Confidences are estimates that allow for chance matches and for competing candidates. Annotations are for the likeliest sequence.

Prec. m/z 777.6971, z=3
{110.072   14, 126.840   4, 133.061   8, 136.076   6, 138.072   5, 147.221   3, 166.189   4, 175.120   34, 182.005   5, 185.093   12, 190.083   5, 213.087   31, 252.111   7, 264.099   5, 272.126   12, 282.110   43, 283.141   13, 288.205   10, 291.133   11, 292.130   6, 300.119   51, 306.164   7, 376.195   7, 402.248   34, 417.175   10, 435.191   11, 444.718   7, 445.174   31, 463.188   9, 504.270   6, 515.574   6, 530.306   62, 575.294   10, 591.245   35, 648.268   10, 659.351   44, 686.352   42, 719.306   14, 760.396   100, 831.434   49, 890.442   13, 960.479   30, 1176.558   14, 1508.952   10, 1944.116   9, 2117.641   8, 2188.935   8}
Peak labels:
y1+ +R 175.12
y2+ +I 288.21
y3+ +N 402.25
y4+ +Q 530.31
y5+ +E 659.35
y6+ +T 760.40
y7+ +A 831.43
y8+ +E 960.48
y10+ +SE 1176.56
int. HN 252.11
int. YQ 292.13
immonium H 110.07
immonium Y 136.08
Proposed sequence: (+42.01)-NGSYQGALHNASEEATEQNIR, probability 0.90
PTMs: acetylation on the N-terminus | Elemental formula: C95H147N31O38 | Monoisotopic mass: 2330.0523 Da | Intensity explained: 47% | Cleavages seen: 9 of 20 | Source protein: Ral GTPase-activating protein subunit alpha-1 (RALGAPA1, Q6GYQ0) | Residues: 501-521 | Organism: Homo sapiens | Stretches of unproven order: N1-A11, S12-E13

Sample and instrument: This one is from Homo sapiens. The protease here was trypsin. Fragmentation was done with HCD.